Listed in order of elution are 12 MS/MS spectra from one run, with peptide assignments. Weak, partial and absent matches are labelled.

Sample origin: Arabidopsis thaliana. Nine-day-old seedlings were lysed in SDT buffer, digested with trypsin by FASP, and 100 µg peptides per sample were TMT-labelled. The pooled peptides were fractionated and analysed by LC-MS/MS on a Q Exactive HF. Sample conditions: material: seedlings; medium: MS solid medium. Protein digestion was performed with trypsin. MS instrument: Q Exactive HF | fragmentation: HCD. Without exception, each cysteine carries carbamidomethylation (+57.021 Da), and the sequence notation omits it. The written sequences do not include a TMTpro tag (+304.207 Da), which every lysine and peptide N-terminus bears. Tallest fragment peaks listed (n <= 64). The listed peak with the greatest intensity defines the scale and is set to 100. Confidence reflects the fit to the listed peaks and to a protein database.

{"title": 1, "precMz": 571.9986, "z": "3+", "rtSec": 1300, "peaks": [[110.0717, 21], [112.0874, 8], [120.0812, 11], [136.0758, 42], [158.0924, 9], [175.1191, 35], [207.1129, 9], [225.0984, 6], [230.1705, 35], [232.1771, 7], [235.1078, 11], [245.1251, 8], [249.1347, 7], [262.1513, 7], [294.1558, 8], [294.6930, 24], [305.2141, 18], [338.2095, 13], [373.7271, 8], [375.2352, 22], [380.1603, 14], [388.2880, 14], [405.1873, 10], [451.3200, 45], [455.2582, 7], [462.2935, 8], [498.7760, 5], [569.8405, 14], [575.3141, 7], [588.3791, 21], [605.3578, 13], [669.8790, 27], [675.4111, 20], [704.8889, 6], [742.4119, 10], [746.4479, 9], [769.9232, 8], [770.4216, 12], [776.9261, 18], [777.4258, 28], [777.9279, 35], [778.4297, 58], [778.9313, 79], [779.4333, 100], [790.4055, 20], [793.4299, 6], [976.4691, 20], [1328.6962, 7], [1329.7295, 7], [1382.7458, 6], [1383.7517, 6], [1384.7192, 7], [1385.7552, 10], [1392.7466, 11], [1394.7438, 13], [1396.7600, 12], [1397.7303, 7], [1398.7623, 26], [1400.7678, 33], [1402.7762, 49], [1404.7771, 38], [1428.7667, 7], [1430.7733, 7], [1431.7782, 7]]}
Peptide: KGESQAEISR at M+1
Chance of being right: 0.99
Other candidates: n/a
Calculated mass: 1711.9714 Da
Bonds covered: 7 of 9
Annotation:
R-NH3 immonium 112.0874
y1-NH3 158.0924
y1 175.1191
y2-NH3 245.1251
y2 262.1513
whole tag 305.2141
y3 375.2352
b3 2+ 462.2935
b5 2+ 569.8405
y5 575.3141
b6 2+ 605.3578
b7 2+ 669.8790
y7 790.4055
y9 976.4691

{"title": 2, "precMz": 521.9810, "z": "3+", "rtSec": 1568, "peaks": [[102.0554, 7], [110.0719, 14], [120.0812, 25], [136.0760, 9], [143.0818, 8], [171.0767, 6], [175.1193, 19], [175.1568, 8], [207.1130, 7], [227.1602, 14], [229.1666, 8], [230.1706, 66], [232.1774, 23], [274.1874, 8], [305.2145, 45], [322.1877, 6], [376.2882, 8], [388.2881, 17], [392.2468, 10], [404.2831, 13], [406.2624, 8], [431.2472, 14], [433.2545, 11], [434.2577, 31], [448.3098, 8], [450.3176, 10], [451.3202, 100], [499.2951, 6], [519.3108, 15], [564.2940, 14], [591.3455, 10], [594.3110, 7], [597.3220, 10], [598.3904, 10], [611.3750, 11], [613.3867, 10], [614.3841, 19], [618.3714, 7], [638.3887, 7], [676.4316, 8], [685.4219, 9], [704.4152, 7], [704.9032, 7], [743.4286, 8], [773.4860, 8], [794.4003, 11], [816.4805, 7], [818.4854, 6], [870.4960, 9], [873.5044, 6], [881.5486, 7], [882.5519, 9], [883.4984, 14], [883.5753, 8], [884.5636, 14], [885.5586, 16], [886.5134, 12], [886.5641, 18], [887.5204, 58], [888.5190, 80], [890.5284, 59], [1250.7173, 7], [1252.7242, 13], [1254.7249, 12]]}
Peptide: VDDRPPQK at M+1
Chance of being right: 0.70
Other candidates: n/a
Annotation:
whole tag 305.2145
a1 376.2882
b1 404.2831
y1 451.3202
b2 519.3108
y3 676.4316
y4 773.4860

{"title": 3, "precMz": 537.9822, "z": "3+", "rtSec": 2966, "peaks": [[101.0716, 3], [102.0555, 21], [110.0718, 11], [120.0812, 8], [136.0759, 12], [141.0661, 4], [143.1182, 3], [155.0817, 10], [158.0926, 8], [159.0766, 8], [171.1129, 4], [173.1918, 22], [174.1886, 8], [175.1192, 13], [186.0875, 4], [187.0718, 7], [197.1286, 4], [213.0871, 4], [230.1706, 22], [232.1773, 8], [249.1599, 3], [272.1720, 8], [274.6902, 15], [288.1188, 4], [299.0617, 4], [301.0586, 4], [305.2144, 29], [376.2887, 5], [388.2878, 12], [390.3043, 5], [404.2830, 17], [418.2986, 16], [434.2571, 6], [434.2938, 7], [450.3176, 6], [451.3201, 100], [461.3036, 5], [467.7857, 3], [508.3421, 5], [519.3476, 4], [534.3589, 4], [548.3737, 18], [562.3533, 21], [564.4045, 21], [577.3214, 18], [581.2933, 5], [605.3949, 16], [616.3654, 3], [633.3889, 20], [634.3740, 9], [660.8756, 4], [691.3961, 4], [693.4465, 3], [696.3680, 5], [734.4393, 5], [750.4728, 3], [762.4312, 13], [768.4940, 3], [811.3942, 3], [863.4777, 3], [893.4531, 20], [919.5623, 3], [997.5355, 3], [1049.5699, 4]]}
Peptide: LTDGSDIGPK at M+1
Chance of being right: 0.99
Other candidates: n/a
Calculated mass: 1609.9172 Da
Bonds covered: 8 of 9
Protein's organism: Arabidopsis thaliana
Annotation:
y2 2+ 274.6902
whole tag 305.2144
a1 390.3043
b1 418.2986
y1-NH3 434.2938
y1 451.3201
b2 519.3476
y2 548.3737
y3 605.3949
b3-H2O 616.3654
b3 634.3740
b4 691.3961
b6 893.4531

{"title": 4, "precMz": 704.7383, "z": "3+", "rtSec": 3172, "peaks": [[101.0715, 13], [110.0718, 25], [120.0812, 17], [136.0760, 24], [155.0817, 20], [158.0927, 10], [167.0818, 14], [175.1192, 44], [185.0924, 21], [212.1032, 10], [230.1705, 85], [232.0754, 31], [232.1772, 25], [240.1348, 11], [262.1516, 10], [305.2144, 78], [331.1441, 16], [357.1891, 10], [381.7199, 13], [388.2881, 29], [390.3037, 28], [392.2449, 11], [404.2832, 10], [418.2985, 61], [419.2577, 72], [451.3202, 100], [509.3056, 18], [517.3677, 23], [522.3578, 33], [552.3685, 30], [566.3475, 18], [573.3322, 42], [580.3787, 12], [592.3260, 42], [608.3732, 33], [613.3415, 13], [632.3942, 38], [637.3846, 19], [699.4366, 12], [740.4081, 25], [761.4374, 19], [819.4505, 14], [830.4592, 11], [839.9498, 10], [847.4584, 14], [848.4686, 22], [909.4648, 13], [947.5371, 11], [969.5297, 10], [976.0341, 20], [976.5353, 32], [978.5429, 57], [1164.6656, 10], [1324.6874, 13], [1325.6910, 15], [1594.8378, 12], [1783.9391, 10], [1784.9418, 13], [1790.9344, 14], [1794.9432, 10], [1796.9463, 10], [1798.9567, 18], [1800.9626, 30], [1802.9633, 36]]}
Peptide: LVDESVNSQLRDK at M+1
Chance of being right: 0.99
Other candidates: n/a
Calculated mass: 2110.1879 Da
Bonds covered: 8 of 12
Annotation:
Q immonium 101.0715
whole tag 305.2144
a1 390.3037
b1 418.2985
y1 451.3202
b2 517.3677
y2 566.3475
b3 632.3942
y10 2+ 740.4081
b4 761.4374
b5-H2O 830.4592
y12 2+ 847.4584
b5 848.4686
b6 947.5371
y7 1164.6656
y11 1594.8378

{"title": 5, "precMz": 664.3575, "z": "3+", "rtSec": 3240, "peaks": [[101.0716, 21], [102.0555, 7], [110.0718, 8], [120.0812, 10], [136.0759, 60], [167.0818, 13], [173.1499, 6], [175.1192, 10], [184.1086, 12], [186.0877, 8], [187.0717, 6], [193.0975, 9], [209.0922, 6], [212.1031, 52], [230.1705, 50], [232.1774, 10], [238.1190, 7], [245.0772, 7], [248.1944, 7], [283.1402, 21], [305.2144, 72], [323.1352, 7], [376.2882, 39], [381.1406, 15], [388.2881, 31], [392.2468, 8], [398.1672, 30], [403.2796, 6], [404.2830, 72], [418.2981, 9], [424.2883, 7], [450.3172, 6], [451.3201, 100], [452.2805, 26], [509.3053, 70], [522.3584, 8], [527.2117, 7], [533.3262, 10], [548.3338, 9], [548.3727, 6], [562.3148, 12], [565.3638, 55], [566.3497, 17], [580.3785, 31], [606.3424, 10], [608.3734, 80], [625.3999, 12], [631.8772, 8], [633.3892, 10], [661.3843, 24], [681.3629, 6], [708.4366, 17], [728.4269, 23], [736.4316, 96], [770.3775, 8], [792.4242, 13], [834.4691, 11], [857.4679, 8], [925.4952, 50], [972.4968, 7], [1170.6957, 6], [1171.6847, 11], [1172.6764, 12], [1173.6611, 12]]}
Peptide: FGVQPNADEYNK at M+1
Chance of being right: 0.99
Other candidates: n/a
Calculated mass: 1989.0453 Da
Bonds covered: 9 of 11
Annotation:
Q immonium 101.0716
E immonium 102.0555
F immonium 120.0812
Y immonium 136.0759
internal PN-CO 184.1086
internal NA 186.0877
internal AD 187.0717
internal PN 212.1031
internal DE 245.0772
internal PNA 283.1402
whole tag 305.2144
internal PNAD 398.1672
a1 424.2883
y1 451.3201
b1 452.2805
b2 509.3053
internal PNADE 527.2117
y2-NH3 548.3338
y2 565.3638
a3 580.3785
b3 608.3734
a4 708.4366
y3 728.4269
b4 736.4316
y4 857.4679
y5 972.4968

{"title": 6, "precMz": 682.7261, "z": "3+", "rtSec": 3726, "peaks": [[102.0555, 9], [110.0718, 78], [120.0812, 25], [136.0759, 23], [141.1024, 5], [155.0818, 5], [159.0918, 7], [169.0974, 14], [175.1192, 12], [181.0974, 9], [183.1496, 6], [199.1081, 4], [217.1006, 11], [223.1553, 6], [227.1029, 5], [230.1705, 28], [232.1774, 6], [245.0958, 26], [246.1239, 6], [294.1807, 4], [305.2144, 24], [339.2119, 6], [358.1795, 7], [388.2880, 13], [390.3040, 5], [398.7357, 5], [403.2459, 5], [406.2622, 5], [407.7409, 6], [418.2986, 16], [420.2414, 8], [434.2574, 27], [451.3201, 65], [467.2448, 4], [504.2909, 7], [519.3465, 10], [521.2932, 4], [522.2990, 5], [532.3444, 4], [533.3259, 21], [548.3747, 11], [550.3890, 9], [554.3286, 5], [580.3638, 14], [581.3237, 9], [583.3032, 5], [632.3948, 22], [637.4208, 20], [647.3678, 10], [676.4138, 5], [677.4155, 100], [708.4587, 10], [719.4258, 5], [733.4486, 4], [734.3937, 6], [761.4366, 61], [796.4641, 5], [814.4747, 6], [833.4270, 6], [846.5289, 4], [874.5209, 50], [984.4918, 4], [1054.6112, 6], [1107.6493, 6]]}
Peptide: EVVELPM[Oxidation]LHPEK at M+1
Chance of being right: 0.99
Other candidates: n/a
Calculated mass: 2044.1524 Da
Bonds covered: 9 of 11
Annotation:
E immonium 102.0555
H immonium 110.0718
internal PE-CO 199.1081
internal PM[Oxidation]-CO 217.1006
internal PE 227.1029
internal PM[Oxidation] 245.0958
whole tag 305.2144
y3 2+ 339.2119
internal LPM[Oxidation] 358.1795
y4-H2O 2+ 398.7357
a1 406.2622
y4 2+ 407.7409
b1 434.2574
y1 451.3201
b2 533.3259
y2 580.3638
b3 632.3948
y3 677.4155
b4 761.4366
y4-H2O 796.4641
y4 814.4747
a5 846.5289
b5 874.5209
b7-CH4SO 1054.6112
y7-CH4SO 1107.6493

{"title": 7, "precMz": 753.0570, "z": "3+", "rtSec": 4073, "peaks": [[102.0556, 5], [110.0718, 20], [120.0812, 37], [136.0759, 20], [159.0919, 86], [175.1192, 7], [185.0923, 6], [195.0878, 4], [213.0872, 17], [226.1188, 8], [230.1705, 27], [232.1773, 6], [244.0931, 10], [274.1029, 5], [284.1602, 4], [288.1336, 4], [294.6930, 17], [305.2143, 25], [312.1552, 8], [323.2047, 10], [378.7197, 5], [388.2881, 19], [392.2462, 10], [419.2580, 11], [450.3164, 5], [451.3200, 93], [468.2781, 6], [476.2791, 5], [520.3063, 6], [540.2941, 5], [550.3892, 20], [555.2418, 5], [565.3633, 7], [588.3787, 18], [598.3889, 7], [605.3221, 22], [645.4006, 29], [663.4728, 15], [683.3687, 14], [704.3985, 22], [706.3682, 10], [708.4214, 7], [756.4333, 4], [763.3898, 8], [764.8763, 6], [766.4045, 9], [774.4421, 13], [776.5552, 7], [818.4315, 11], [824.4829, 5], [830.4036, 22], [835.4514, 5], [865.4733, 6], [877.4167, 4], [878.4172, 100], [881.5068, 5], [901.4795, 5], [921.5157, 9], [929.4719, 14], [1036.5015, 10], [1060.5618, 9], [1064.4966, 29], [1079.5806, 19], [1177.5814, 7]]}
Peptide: NGETGDWIGTFEGHK at M+1
Chance of being right: 0.99
Other candidates: n/a
Calculated mass: 2255.1468 Da
Bonds covered: 13 of 14
Annotation:
E immonium 102.0556
H immonium 110.0718
F immonium 120.0812
W immonium 159.0919
internal GH 195.0878
internal TGD 274.1029
y2 2+ 294.6930
whole tag 305.2143
y3 2+ 323.2047
y4-H2O 2+ 378.7197
b1 419.2580
y1 451.3200
b2 476.2791
y7 2+ 540.2941
y2 588.3787
b3 605.3221
y3 645.4006
b4 706.3682
y4-H2O 756.4333
b5 763.3898
y4 774.4421
b6 878.4172
y5 921.5157
a7 1036.5015
b7 1064.4966
y7 1079.5806
b8 1177.5814

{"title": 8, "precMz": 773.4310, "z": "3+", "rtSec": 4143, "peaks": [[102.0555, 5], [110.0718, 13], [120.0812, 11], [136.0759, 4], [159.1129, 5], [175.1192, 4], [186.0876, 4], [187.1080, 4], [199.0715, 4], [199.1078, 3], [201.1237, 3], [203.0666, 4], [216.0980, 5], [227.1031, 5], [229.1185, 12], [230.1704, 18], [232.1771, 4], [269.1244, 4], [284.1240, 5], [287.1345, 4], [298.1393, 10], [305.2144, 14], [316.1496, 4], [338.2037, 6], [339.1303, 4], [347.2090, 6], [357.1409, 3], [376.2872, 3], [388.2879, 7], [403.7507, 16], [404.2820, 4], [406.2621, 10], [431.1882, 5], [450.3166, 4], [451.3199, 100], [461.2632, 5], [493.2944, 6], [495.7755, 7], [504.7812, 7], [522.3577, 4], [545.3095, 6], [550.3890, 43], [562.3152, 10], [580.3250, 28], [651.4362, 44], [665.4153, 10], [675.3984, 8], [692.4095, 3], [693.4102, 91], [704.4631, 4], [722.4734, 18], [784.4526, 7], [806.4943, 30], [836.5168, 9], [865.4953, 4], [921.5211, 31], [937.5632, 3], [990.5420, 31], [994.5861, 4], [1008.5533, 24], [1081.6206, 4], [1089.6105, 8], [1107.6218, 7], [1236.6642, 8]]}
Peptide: TSSLIDSVESGTNATVK at M+1
Chance of being right: 0.99
Other candidates: n/a
Calculated mass: 2316.2670 Da
Bonds covered: 16 of 16
Annotation:
E immonium 102.0555
internal SV-CO 159.1129
internal NA 186.0876
internal SV 187.1080
internal SL 201.1237
internal DS 203.0666
internal TN 216.0980
internal ID 229.1185
internal TNA-H2O 269.1244
internal TNA 287.1345
internal IDS-H2O 298.1393
whole tag 305.2144
internal IDS 316.1496
b1 406.2621
y1 451.3199
b2 493.2944
y2 550.3890
b3-H2O 562.3152
b3 580.3250
y3 651.4362
a4 665.4153
b4-H2O 675.3984
b4 693.4102
y4-H2O 704.4631
y4 722.4734
b5 806.4943
y5 836.5168
b6 921.5211
y6 937.5632
b7-H2O 990.5420
y7 994.5861
b7 1008.5533
y8 1081.6206
b8-H2O 1089.6105
b8 1107.6218
b9 1236.6642

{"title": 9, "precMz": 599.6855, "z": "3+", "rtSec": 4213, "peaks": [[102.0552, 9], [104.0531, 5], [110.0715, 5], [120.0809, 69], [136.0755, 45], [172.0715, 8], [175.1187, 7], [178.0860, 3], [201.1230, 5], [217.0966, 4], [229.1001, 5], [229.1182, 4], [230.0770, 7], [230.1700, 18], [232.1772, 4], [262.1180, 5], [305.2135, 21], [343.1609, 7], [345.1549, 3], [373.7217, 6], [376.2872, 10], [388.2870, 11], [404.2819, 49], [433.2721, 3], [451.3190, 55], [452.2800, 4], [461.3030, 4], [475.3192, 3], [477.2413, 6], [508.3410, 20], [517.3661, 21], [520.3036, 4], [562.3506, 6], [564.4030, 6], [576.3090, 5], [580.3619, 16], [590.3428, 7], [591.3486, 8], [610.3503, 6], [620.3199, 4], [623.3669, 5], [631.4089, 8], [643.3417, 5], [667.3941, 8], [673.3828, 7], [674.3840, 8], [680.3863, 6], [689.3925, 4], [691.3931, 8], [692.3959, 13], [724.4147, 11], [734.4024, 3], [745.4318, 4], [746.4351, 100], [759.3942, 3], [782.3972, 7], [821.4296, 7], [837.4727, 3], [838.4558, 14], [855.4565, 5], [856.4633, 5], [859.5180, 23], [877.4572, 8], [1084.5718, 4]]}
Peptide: VINDLVNGSEK at M+1
Chance of being right: 0.99
Other candidates: n/a
Calculated mass: 1795.0337 Da
Bonds covered: 10 of 10
Annotation:
E immonium 102.0552
internal NG 172.0715
internal DL-CO 201.1230
internal DL 229.1182
internal ND 230.0770
whole tag 305.2135
internal IND 343.1609
a1 376.2872
b1 404.2819
y1 451.3190
b2 517.3661
y2-H2O 562.3506
y2 580.3619
b3 631.4089
y3 667.3941
y4 724.4147
b4 746.4351
y5-NH3 821.4296
y5 838.4558
b5 859.5180

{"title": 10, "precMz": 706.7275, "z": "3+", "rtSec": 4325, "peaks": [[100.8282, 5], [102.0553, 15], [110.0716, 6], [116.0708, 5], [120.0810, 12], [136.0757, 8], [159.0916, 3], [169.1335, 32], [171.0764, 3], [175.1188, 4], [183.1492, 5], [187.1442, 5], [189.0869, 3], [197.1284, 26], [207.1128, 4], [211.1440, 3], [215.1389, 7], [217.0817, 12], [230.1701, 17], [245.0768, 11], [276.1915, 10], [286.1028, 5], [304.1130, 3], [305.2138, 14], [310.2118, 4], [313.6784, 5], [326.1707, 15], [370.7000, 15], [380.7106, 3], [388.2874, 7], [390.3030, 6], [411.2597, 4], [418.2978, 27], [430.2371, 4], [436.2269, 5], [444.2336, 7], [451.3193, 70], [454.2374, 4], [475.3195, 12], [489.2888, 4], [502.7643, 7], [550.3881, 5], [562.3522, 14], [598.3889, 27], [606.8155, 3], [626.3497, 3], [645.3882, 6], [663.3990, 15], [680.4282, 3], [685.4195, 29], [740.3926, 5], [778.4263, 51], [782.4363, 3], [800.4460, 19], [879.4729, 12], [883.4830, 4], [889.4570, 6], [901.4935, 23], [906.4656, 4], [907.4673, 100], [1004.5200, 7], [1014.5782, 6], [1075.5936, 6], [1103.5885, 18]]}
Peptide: IGSTDEPVITDSFK at M+1
Chance of being right: 0.99
Other candidates: n/a
Calculated mass: 2116.1549 Da
Bonds covered: 13 of 13
Annotation:
E immonium 102.0553
F immonium 120.0810
internal PV-CO 169.1335
internal ST-H2O 171.0764
internal IT-CO 187.1442
internal ST 189.0869
internal PV 197.1284
internal IT 215.1389
internal TD 217.0817
internal DE 245.0768
internal STD-H2O 286.1028
internal STD 304.1130
whole tag 305.2138
internal PVI 310.2118
internal EPV 326.1707
a1 390.3030
internal PVIT 411.2597
b1 418.2978
y1 451.3193
b2 475.3195
b3 562.3522
y2 598.3889
b4-H2O 645.3882
b4 663.3990
y3 685.4195
b5 778.4263
y4-H2O 782.4363
y4 800.4460
a6 879.4729
y5-H2O 883.4830
b6-H2O 889.4570
y5 901.4935
b6 907.4673
b7 1004.5200
y6 1014.5782
a8 1075.5936
b8 1103.5885

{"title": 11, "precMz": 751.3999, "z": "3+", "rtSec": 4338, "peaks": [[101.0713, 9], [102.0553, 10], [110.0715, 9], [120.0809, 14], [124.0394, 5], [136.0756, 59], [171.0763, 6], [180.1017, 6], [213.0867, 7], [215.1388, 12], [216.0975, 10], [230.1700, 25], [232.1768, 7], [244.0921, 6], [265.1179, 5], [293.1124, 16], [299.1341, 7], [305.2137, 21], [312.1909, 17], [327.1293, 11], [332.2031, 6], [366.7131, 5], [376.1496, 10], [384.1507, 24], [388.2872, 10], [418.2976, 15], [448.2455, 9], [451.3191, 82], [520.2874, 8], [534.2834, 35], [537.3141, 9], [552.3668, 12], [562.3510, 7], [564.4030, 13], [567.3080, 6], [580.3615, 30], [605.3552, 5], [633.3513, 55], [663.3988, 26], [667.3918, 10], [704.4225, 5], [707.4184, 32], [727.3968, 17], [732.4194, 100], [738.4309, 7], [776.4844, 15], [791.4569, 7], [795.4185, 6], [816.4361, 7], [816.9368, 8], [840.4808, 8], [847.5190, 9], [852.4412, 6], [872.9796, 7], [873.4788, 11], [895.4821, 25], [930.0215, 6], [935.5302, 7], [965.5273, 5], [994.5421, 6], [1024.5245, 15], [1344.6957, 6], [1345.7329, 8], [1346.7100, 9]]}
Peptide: NDVVYETSQALM[Oxidation]EK at M+1
Chance of being right: 0.99
Other candidates: n/a
Calculated mass: 2250.1699 Da
Bonds covered: 10 of 13
Annotation:
Q immonium 101.0713
E immonium 102.0553
Y immonium 136.0756
internal SQ 216.0975
internal YE-CO 265.1179
internal YE 293.1124
whole tag 305.2137
y1 451.3191
y6 2+ 520.2874
b2 534.2834
y2-H2O 562.3510
y2 580.3615
a3 605.3552
b3 633.3513
y3-CH4SO 663.3988
a4 704.4225
y3 727.3968
b4 732.4194
y4-CH4SO 776.4844
y4 840.4808
y5-CH4SO 847.5190
b5 895.4821
b6 1024.5245

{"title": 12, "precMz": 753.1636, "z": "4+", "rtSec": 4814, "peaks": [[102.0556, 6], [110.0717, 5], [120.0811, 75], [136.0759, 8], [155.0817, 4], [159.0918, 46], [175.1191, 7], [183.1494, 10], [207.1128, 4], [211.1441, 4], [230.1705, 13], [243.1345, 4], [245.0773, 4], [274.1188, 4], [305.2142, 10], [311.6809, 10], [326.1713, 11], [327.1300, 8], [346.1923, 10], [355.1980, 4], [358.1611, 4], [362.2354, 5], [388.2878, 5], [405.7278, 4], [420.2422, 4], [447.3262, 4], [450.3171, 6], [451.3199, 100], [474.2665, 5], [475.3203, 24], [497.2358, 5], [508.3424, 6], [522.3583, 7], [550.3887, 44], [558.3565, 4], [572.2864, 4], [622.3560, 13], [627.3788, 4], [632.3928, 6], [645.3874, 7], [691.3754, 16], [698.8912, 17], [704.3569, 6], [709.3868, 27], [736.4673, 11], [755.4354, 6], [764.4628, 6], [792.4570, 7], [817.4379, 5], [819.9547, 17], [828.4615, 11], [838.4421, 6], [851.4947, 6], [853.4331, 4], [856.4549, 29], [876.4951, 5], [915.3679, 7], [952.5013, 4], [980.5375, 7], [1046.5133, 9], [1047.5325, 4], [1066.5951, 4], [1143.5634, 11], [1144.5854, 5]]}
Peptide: VIDVTALQHDLELLPGGDLTEIGER at M+2
Chance of being right: 0.90
Other candidates: n/a
Calculated mass: 3006.6198 Da
Bonds covered: 11 of 24
Annotation:
E immonium 102.0556
H immonium 110.0717
y1 175.1191
whole tag 305.2142
y4 474.2665
y11 2+ 572.2864
b3 632.3928
b10 2+ 698.8912
y6 704.3569
b11 2+ 755.4354
y7 817.4379
b12 2+ 819.9547
b13 2+ 876.4951
y10 1046.5133
y11 1143.5634